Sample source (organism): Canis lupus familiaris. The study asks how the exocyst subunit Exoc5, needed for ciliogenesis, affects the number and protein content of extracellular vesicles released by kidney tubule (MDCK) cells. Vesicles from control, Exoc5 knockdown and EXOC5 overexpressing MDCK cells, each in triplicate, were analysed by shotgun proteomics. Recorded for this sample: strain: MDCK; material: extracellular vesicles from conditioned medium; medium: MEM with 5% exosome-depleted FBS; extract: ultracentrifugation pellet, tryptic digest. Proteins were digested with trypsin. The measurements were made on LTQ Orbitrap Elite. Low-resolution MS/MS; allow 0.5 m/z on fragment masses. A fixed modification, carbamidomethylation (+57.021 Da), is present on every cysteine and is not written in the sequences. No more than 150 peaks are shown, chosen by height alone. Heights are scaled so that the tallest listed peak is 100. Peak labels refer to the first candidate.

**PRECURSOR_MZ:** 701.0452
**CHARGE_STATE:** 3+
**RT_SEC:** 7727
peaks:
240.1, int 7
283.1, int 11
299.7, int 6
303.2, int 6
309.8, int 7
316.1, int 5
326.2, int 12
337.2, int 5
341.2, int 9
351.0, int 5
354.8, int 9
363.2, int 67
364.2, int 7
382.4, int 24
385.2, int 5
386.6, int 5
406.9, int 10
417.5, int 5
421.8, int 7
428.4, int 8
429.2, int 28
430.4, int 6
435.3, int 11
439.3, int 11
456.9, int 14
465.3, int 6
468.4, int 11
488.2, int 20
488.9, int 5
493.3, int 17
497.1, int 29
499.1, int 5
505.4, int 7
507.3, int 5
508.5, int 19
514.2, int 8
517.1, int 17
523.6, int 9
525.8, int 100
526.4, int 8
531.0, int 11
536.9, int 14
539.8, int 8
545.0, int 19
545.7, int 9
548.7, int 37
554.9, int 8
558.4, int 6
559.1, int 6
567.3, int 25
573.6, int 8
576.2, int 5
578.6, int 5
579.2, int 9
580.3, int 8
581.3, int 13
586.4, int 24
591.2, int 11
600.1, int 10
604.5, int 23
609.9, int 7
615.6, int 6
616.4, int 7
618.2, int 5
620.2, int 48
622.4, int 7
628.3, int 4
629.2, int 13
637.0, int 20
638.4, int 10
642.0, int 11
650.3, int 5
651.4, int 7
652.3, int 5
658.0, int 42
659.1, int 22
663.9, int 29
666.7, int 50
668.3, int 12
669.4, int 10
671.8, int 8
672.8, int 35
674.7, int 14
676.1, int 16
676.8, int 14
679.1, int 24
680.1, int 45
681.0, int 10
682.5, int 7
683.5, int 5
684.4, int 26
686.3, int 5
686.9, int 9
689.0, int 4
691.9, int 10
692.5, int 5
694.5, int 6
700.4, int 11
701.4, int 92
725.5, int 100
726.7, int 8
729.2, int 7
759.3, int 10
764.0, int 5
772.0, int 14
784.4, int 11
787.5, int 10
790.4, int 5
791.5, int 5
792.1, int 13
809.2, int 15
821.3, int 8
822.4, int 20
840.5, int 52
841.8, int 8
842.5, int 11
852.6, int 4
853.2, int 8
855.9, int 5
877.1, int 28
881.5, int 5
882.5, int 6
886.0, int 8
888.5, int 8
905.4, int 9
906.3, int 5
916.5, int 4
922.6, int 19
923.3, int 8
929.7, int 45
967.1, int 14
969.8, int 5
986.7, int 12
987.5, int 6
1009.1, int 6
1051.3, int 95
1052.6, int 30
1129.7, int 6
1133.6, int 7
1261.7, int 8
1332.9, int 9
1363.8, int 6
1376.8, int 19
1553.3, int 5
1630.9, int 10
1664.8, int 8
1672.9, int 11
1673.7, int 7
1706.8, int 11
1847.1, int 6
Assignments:
525.8,y10++
725.5,y7
1051.3,b9
363.2,y7++
840.5,y8
620.2,y17+++
929.7,y17++
680.1,b12-H2O++
658.0,y18+++
429.2,y4
488.2,b4
822.4,y8-H2O
922.6,b8
1376.8,b12
809.2,b7
772.0,y14++
668.3,a6
986.7,y18++
1672.9,b15
341.2,b3
1261.7,b11
628.3,y6
689.0,b12++
Sequence: [Acetyl]-SNPFAHLIEPLDPAQPGKK
Estimated probability: 0.99
Modified residues: acetylation on the N-terminus; Molecular formula: C96H149N25O28; Calculated mass: 2100.1004 Da; Precursor error: +6.4 ppm; Bond coverage: 12 of 18; Precursor neutral mass: 2100.114 Da; Stretches of unproven order: H6-L7, P10-L11, A14-Q15, P16-K19